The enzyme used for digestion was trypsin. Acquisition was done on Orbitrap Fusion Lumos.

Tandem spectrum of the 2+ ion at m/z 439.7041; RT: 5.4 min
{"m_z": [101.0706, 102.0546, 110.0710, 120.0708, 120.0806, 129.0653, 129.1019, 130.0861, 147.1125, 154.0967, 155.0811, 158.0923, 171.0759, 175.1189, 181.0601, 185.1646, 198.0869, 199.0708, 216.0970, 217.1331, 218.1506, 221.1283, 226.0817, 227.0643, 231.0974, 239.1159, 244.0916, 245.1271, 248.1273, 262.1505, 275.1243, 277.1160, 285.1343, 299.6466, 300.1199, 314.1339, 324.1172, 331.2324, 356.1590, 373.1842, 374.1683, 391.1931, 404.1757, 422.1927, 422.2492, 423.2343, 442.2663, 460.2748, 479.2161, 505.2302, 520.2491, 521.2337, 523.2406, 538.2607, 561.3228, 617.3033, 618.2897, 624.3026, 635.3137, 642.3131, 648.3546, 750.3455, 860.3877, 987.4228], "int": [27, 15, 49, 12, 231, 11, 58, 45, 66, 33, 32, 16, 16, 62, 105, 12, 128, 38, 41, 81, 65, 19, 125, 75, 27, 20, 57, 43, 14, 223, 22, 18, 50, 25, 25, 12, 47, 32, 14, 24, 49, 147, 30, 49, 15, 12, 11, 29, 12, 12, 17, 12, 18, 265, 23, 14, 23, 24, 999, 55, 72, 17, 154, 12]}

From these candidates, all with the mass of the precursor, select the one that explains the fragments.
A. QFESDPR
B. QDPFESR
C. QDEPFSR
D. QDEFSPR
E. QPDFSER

Which one? B, QDPFESR. The b and y ion matches total 2 for A, 7 for B, 5 for C, 4 for D and 4 for E.

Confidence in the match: very strong, 99%
Identified fragments:
175.1189,y1
262.1505,y2
391.1931,y3
538.2607,y4
635.3137,y5
750.3455,y6
244.0916,b2
158.0923,y1-17
245.1271,y2-17
373.1842,y3-18
374.1683,y3-17
520.2491,y4-18
521.2337,y4-17
617.3033,y5-18
618.2897,y5-17
226.0817,b2-18
227.0643,b2-17
324.1172,b3-17
101.0706,a1
216.0970,a2
277.1160,int. FE
102.0546,immonium E
120.0806,immonium F